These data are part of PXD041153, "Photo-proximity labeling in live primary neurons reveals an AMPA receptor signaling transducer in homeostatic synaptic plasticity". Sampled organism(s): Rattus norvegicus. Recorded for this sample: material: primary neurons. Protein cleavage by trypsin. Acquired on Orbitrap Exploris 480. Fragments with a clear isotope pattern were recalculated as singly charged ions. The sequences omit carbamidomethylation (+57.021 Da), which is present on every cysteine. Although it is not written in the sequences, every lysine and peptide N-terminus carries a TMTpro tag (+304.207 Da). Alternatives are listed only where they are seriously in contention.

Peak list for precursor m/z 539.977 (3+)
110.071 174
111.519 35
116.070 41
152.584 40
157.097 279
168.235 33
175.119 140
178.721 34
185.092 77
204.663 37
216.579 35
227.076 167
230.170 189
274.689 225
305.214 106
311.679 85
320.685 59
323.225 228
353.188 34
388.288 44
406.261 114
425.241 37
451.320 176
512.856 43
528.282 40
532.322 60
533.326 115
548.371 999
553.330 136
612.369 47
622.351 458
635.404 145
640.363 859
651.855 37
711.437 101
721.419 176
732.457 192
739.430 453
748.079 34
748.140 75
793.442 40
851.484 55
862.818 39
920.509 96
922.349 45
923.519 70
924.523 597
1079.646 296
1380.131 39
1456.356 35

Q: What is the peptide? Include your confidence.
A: TFSVM(+15.99)PSPK
Match probability: 99%

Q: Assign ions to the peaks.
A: {"157.097": "internal PS-CO", "185.092": "internal PS", "274.689": "y2²⁺", "305.214": "tag ion", "406.261": "b1", "451.320": "y1", "548.371": "y2", "553.330": "b2", "612.369": "a3", "622.351": "b3-H2O", "635.404": "y3", "640.363": "b3", "711.437": "a4", "721.419": "b4-H2O", "732.457": "y4", "739.430": "b4"}

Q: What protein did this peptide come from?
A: Tubulin beta-2A chain (Tubb2a, P85108), residues 166 to 174 (not unique: other genes encoding it, 3).

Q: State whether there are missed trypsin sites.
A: None were missed.

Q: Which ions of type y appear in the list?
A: y1, y2, y3 and y4.

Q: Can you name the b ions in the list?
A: b1, b2, b3 and b4.